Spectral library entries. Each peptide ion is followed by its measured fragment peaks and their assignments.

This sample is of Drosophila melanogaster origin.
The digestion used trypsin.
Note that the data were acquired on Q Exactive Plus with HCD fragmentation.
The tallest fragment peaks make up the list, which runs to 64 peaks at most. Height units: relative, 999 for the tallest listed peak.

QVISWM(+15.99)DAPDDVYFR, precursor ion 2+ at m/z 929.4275
129.102|80
159.092|166 [immonium W]
171.113|95
175.119|213 [y1]
182.129|99
183.113|188
200.140|520 [a2]
210.124|173 [b2-H2O]
211.108|61 [b2-NH3]
216.098|64
228.135|639 [b2]
242.150|103
246.156|124
274.119|73 [int SW]
322.188|132 [y2]
323.208|159 [b3-H2O]
324.193|92 [b3-NH3]
329.182|72
341.218|236 [b3]
410.240|118 [b4-H2O]
411.222|98 [b4-NH3]
428.251|80 [b4]
449.150|61 [int WM(+15.99)D]
457.240|57
471.256|65
485.251|261 [y3]
536.180|76 [int SWM(+15.99)D]
570.326|61
579.292|129
584.319|228 [y4]
607.218|59
698.420|192
699.347|183 [y5]
715.806|66 [y11^2]
888.423|140
911.426|999 [y7]
920.422|329 [precursor-H2O^2]
945.487|60
956.454|71
957.455|128
982.462|479 [y8]
1001.508|295
1002.512|424
1097.490|461 [y9]
1114.596|78
1115.596|153
1170.582|57
1171.586|83
1180.526|172 [y10-CH4SO]
1215.641|129
1216.643|245
1242.623|135
1244.525|413 [y10]
1286.680|119
1287.682|303
1355.718|59
1366.607|89 [y11-CH4SO]
1400.766|153
1430.606|200 [y11]
1453.640|231 [y12-CH4SO]
1470.704|100
1517.637|473 [y12]
1566.725|113 [y13-CH4SO]
1630.723|203 [y13]
Match confidence: 0.99

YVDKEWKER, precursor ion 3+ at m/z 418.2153
91.055|28
97.170|23
101.072|16
102.055|23 [immonium E]
107.050|12
110.072|23
112.087|15 [immonium R-NH3]
119.050|37
120.081|18
129.102|240
130.087|20
136.076|999 [immonium Y]
143.118|23
147.044|19
147.113|52
149.024|57
159.092|24 [immonium W]
171.113|30
173.129|56
175.119|120 [y1]
199.108|17
201.124|20
206.118|14
209.092|21
215.103|24 [int VD]
226.119|73
235.144|414 [a2]
240.135|13
244.129|48 [int DK]
263.139|49 [b2]
287.160|16
288.204|18
301.158|19 [y4-NH3^2]
304.161|79 [y2]
309.671|68 [y4^2]
318.689|40
346.974|22
355.070|44
355.161|20 [int DKE-H2O]
365.188|23 [y5-H2O^2]
373.172|30 [int DKE]
403.209|30
412.540|70 [precursor-NH3^3]
422.238|20
429.728|24 [y6-NH3^2]
432.257|78 [y3]
438.241|231 [y6^2]
438.271|35
454.237|40
472.241|21 [int VDKE]
486.749|66 [y7-H2O^2]
487.243|44 [y7-NH3^2]
495.754|575 [y7^2]
501.755|17
510.781|15
536.284|49 [y8-H2O^2]
545.288|415 [y8^2]
618.335|134 [y4]
635.303|26 [b5]
636.371|34
729.369|13 [y5-H2O]
747.378|135 [y5]
875.474|19 [y6]
990.504|13 [y7]
Match confidence: 0.99